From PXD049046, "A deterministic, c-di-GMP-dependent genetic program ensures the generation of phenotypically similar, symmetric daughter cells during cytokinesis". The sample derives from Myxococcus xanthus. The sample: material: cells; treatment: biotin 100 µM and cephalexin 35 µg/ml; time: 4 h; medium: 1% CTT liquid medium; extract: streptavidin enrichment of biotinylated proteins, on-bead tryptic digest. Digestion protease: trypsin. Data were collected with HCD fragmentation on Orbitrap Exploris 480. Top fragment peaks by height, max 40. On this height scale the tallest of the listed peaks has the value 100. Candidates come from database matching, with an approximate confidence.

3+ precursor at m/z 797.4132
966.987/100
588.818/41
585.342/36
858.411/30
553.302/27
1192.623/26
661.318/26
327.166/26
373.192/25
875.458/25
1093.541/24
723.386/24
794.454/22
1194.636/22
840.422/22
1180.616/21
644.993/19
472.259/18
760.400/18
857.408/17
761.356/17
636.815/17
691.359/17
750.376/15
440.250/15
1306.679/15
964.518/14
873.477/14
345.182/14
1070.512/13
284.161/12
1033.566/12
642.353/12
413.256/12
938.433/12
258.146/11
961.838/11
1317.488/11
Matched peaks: 750.376: y6+, 964.518: y8+ +TL, 1093.541: y9+ +E, 1192.623: y10+ +V, 840.422: y14++, 966.987: y17++ +PGV, 258.146: b3+ +SLG, 345.182: b4+ +S, 327.166: b4-H2O+, 440.250: b5-H2O+, 1180.616: b12-H2O+
Sequence: SLGSLPGVNEMLVETLYAHGFR
ID confidence: probable, 90%
Molecular formula: C107H168N28O32S; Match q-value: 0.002; Order not shown by the fragments: S1-G3, P6-V8, N9-L12, T15-L16, Y17-R22